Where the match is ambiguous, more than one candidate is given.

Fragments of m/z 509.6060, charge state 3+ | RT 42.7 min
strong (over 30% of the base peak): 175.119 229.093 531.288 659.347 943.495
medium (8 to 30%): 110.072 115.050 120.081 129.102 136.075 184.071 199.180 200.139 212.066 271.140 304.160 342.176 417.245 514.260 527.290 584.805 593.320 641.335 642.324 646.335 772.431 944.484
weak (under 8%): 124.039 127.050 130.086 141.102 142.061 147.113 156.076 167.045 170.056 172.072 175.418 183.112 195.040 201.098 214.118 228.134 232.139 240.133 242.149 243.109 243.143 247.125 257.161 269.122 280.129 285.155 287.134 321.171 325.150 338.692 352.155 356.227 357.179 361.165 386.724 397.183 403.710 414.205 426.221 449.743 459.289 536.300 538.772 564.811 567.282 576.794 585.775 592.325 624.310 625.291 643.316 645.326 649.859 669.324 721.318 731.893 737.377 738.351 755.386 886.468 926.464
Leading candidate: NNLK(+114.04)GNLQNLER - 0.99
Molecular formula: C62H107N23O22
Monoisotopic mass: 1525.7961 Da
Precursor mass error: +0.0 ppm
Intensity explained: 65%
Bonds covered: 10 of 11
Source protein: V-type proton ATPase subunit C 1 (Atp6v1c1, Q9Z1G3)
Location: 144-155
Species: Mus musculus
Measured neutral mass: 1525.796 Da
Order not fixed by the main ion series: none
Fragment assignments: y1 = 175.119; y2 = 304.160; y3 = 417.245; y4 = 531.288; y5 = 659.347; y6 = 772.431; y7 = 886.468; y8 = 943.495; y9++ = 593.320; y10++ = 649.859; b2 = 229.093; b3 = 342.176; b5 = 641.335; b5++ = 321.171; y2-NH3 = 287.134; y4-NH3 = 514.260; y5-NH3 = 642.324; y8-NH3 = 926.464; y9-NH3++ = 584.805; b2-NH3 = 212.066; b3-NH3 = 325.150; b5-NH3 = 624.310; b6-NH3 = 738.351; b7-NH3++ = 426.221; a2 = 201.098; internal GN = 172.072; internal NL-CO = 200.139; internal NL = 228.134; internal LQ = 242.149; internal QN = 243.109; internal GNL = 285.155; internal LK(+114.04) = 356.227; internal NLE = 357.179; internal NLK(+114.04)G = 527.290

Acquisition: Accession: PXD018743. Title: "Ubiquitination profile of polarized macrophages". The sample under study is from Mus musculus. Urea lysis, DTT reduction, iodoacetamide alkylation, trypsin digestion, C18 desalting, K-ε-GG antibody enrichment (PTMScan); nanoLC on 30 cm C18 column, Q Exactive Plus data-dependent top 10, positive mode. Conditions of this sample: material: macrophages; treatment: vehicle (PBS); extract: K-ε-GG ubiquitin remnant peptide enrichment. The digestion used trypsin. Peptides were fragmented with HCD.